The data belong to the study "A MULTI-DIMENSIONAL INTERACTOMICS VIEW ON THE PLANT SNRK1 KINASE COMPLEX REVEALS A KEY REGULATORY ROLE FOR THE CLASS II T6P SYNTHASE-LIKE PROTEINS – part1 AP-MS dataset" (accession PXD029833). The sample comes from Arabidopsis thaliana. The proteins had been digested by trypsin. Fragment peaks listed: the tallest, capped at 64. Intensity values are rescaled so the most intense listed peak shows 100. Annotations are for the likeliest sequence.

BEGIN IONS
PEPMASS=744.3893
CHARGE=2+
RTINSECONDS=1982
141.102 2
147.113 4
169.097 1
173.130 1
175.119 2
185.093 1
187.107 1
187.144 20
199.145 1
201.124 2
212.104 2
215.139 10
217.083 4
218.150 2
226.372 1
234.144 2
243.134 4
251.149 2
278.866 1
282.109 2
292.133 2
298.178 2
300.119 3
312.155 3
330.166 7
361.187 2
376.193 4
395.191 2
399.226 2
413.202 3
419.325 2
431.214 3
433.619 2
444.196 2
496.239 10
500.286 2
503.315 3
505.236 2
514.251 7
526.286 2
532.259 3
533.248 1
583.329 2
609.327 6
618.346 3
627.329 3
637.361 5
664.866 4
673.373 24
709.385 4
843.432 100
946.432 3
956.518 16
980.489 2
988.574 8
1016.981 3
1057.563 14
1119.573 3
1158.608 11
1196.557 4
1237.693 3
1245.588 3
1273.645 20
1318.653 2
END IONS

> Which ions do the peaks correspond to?
175.119 y(1)+; 376.193 y(3)+; 505.236 y(4)+; 843.432 y(7)+; 956.518 y(8)+; 1057.563 y(9)+; 1158.608 y(10)+; 1273.645 y(11)+; 215.139 b(2)+; 330.166 b(3)+; 431.214 b(4)+; 532.259 b(5)+; 312.155 b(3)-H2O+; 413.202 b(4)-H2O+; 514.251 b(5)-H2O+; 627.329 b(6)-H2O+; 187.144 a(2)+; 217.083 int. DT

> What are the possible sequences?
TLDTTLPLQESNR 99%

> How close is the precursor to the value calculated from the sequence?
Calc. m/z 744.3886, error +0.9 ppm.

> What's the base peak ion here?
At m/z 843.432: y(7)+, corresponding to the last 7 residues (PLQESNR), charge 1+.

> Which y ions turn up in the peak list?
y1, y3, y4, y7, y8, y9, y10 and y11.